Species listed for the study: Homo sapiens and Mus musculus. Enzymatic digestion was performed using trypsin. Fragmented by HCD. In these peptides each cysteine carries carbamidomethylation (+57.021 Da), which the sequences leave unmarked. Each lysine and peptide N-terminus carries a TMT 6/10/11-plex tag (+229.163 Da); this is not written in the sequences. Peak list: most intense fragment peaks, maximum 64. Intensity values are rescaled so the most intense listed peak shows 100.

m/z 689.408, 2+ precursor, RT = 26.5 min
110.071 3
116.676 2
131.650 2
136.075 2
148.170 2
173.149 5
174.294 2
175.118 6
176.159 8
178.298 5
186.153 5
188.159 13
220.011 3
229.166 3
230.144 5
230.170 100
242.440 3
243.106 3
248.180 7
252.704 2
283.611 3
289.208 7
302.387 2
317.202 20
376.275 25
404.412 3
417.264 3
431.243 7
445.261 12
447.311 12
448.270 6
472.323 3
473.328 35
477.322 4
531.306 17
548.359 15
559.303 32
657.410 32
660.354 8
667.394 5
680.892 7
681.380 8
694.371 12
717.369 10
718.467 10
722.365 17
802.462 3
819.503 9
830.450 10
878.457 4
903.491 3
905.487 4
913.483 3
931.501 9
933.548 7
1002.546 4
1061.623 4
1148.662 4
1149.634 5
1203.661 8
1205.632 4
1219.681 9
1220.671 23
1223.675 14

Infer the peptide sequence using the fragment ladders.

The 2+ precursor at m/z 689.408 corresponds to a neutral mass of 1376.801 Da.

y-ion series, C-terminus onward, starting at 19.018 (water plus a proton):
y1 376.275: +357.257 = K(+229.16)
y2 447.311: +71.036 = A
y3 548.359: +101.048 = T
y5 718.467: +170.108 = a gap that may be A + V, or G + L/I (this step gives no order)
y6 819.503: +101.036 = T
y7 933.548: +114.045 = N
y8 1061.623: +128.075 = Q
From the end of the y ladder to the whole peptide (MH+): 316.19 = S with the terminal +229.16

Reading from the N-terminal end, the b series starts at a proton (1.007):
b1 317.202: +316.195 = S with the terminal +229.16
b2 445.261: +128.059 = Q
b3 559.303: +114.042 = N
b4 660.354: +101.051 = T
b5 717.369: +57.015 = G
b6 830.450: +113.081 = L/I
b7 931.501: +101.051 = T
b8 1002.546: +71.045 = A
Remaining mass between the last b ion and MH+ - H2O: 357.25 = K(+229.16)

Sequence matched: SQNTGLTAK (theoretical mass 1376.803 Da). The steps do not tell L from I, so the letters chosen there are not shown by the ladders.

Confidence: 99%
Interpreted peaks:
376.275 y1
447.311 y2
548.359 y3
718.467 y5
819.503 y6
933.548 y7
1061.623 y8
531.306 y8 2+
317.202 b1
445.261 b2
559.303 b3
660.354 b4
717.369 b5
830.450 b6
931.501 b7
1002.546 b8
913.483 b7-H2O
289.208 a1
417.264 a2
802.462 a6
680.892 parent-NH3 2+
230.170 cleaved tag